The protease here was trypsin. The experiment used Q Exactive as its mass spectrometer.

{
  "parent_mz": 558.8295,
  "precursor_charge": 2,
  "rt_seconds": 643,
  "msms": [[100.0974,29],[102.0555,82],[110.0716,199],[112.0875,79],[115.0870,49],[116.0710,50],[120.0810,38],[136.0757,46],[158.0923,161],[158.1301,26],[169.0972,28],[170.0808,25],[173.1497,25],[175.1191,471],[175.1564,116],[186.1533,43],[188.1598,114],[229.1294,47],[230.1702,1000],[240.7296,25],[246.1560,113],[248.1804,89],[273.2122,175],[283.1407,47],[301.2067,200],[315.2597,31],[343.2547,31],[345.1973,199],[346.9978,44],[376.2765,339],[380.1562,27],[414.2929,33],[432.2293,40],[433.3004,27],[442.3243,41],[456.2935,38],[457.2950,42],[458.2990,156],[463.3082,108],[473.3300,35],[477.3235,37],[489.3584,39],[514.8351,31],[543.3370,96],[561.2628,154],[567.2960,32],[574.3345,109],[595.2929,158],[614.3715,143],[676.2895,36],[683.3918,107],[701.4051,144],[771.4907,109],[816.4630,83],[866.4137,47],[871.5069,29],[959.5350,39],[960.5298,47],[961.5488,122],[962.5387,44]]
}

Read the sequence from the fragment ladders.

Precursor m/z 558.8295 at 2+ works out to 1115.644 Da neutral mass.

y ladder from the C-terminus, baseline water + proton = 19.018:
y1 175.1191: +156.1013 = R
y2 246.1560: +71.0369 = A
y? 574.3345: +328.1785 = an open gap
y? 816.4630: +242.1285 = a gap (could be E + L/I, in either order)
Gap from the last y ion to MH+: 300.19 = A with the terminal +229.16

From the N-terminus, the b series, with one proton (1.007) as its origin:
b1 301.2067: +300.1994 = A with the terminal +229.16
b2 414.2929: +113.0862 = L/I
b3 543.3370: +129.0441 = E
b4 614.3715: +71.0345 = A
b5 701.4051: +87.0336 = S
b7 871.5069: +170.1018 = a gap (could be A + V, or G + L/I, in either order)
Last b -> MH+ - H2O (whole peptide): 227.13 = a gap (could be A + R, or L/I + N, or Q + V, in either order)

Together the steps give (tmt)-ALEAS[170.1018]AR, with each open stretch written as its mass. I and L are not distinguished.

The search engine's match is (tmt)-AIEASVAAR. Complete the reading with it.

The gap of 170.1018 is VA, calculated 170.106.
Calculated mass 1115.650 Da; observed 1115.644 Da.

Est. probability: 0.99
Fragment matches: 102.0555 [immonium E] | 112.0875 [immonium R-NH3] | 158.0923 [y1-NH3] | 175.1191 [y1] | 229.1294 [y2-NH3] | 230.1702 [tag ion] | 246.1560 [y2] | 273.2122 [a1] | 301.2067 [b1] | 414.2929 [b2] | 543.3370 [b3] | 574.3345 [y6] | 614.3715 [b4] | 683.3918 [b5-H2O] | 701.4051 [b5] | 816.4630 [y8] | 871.5069 [b7]